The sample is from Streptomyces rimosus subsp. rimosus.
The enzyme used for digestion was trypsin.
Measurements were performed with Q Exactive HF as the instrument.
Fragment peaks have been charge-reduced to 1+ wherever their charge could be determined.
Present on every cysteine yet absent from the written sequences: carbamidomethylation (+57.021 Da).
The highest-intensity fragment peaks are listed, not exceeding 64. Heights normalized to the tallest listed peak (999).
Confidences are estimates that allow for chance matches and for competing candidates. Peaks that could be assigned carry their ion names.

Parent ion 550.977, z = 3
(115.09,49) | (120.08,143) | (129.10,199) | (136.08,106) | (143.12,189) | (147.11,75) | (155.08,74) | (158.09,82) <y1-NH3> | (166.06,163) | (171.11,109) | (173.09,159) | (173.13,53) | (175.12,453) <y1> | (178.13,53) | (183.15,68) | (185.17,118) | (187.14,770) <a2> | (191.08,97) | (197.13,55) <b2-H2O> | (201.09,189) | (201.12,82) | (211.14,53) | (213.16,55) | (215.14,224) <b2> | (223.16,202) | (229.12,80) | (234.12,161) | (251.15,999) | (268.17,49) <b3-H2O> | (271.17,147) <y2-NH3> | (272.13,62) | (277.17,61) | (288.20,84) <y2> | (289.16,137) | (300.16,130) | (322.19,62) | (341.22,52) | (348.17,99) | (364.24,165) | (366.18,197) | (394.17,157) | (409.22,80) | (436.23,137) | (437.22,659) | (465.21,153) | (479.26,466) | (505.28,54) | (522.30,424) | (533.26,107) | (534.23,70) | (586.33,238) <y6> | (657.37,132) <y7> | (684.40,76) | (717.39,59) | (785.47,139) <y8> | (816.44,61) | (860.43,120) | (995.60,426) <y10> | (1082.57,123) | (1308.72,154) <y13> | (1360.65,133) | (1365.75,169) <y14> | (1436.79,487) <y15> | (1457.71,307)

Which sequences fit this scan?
{"TLAGPTDPIKAPGGSIR": 0.99}